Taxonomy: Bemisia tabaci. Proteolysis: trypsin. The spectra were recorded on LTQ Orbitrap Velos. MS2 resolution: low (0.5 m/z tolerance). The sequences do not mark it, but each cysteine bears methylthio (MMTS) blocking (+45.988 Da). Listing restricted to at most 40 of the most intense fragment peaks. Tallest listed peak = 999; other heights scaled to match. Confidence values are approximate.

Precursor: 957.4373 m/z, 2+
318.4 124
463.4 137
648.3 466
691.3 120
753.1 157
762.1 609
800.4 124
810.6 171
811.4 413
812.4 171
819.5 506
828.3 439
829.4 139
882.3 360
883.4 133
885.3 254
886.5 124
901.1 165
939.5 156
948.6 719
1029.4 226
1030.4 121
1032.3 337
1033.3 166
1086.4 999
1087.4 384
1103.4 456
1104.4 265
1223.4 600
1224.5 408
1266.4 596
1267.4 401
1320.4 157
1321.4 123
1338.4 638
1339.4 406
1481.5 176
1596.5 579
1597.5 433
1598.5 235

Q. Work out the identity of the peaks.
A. 648.3: y_6 | 811.4: y_7 +Y | 882.3: y_8 +A | 1029.4: y_9 +F | 1086.4: y_10 +G | 1223.4: y_11 +H | 1338.4: y_12 +D | 762.1: y_14^2 +AI | 819.5: y_15^2 +D | 901.1: y_16^2 +Y | 691.3: b_6 | 828.3: b_7 +H | 885.3: b_8 +G | 1032.3: b_9 +F | 1103.4: b_10 +A | 1266.4: b_11 +Y | 1481.5: b_13 +SQ | 1596.5: b_14 +D | 1320.4: y_12-H2O | 800.4: a_7 | 948.6: precursor-H2O^2 | 812.4: y_7 isotope | 829.4: b_7 isotope | 883.4: y_8 isotope | 886.5: b_8 isotope | 1030.4: y_9 isotope | 1033.3: b_9 isotope | 1087.4: y_10 isotope | 1104.4: b_10 isotope | 1224.5: y_11 isotope | 1267.4: b_11 isotope | 1339.4: y_12 isotope | 1597.5: b_14 isotope

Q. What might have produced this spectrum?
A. IYDAIDHGFAYSQDGNK
Match probability: 99%